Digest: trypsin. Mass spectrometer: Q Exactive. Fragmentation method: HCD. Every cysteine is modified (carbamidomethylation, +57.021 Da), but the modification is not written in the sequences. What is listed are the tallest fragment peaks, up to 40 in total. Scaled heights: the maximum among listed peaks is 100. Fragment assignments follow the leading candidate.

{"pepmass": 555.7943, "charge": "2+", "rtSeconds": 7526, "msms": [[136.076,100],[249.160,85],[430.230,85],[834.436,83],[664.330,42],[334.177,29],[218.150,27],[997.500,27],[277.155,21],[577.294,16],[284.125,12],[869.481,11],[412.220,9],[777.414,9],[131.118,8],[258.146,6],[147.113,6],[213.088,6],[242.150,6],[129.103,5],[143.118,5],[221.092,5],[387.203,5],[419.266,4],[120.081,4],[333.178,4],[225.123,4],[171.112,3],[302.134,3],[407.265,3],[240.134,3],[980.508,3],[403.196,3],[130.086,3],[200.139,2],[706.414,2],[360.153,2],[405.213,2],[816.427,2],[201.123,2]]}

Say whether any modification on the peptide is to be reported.
No modifications to list.

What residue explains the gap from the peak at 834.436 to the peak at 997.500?
The step is 163.064; tyrosine (Y) has residue mass 163.063 and matches it.

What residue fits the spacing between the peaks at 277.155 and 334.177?
A residue mass of 57.021, that of glycine (G), matches the observed gap of 57.022.

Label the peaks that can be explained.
{"y1": 147.113, "y2": 218.150, "y3": 333.178, "y4": 430.230, "y5": 577.294, "y6": 664.330, "y7": 777.414, "y8": 834.436, "y9": 997.500, "b2": 277.155, "b3": 334.177, "y1-H2O": 129.103, "y1-NH3": 130.086, "y2-H2O": 200.139, "y2-NH3": 201.123, "y4-H2O": 412.220, "y8-H2O": 816.427, "a2": 249.160, "GI-CO internal": 143.118, "GI internal": 171.112, "PD internal": 213.088, "YG internal": 221.092, "GIS-H2O internal": 240.134, "GIS internal": 258.146, "PDA internal": 284.125, "FPD internal": 360.153, "GISF internal": 405.213, "imm F": 120.081, "imm Y": 136.076}

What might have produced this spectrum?
IYGISFPDAK
Confidence: confident

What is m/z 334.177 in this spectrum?
You are looking at b3 at m/z 334.177, which corresponds to the first 3 residues (IYG), charge 1+.

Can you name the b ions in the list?
b2 and b3.